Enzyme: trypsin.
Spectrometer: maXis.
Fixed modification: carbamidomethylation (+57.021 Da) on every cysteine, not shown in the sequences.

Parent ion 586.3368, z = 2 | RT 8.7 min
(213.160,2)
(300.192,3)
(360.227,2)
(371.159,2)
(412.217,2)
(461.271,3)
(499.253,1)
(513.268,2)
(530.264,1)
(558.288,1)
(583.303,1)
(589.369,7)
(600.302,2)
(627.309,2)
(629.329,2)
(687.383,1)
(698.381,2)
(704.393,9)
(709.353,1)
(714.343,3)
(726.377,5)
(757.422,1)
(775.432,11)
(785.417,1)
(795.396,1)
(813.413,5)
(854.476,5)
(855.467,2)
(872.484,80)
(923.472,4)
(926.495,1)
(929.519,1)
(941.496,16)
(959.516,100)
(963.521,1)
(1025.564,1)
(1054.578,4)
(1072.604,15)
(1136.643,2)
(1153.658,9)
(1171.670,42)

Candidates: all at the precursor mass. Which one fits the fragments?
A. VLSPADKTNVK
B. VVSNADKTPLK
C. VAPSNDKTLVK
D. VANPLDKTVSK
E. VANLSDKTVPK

Pick A, VLSPADKTNVK. Tally of matched b and y ions: 13 for A, 2 for B, 4 for C, 2 for D and 3 for E.

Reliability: high, 99%
Annotated peaks:
213.160	b2
300.192	b3
360.227	y3
371.159	internal-SPAD
412.217	internal-PADK
461.271	y4
513.268	internal-PADKT
583.303	b6
589.369	y5
627.309	internal-PADKTN
704.393	y6
757.422	y7-H2O
775.432	y7
854.476	y8-H2O
872.484	y8
926.495	b9
959.516	y9
1025.564	b10
1072.604	y10
1171.670	prec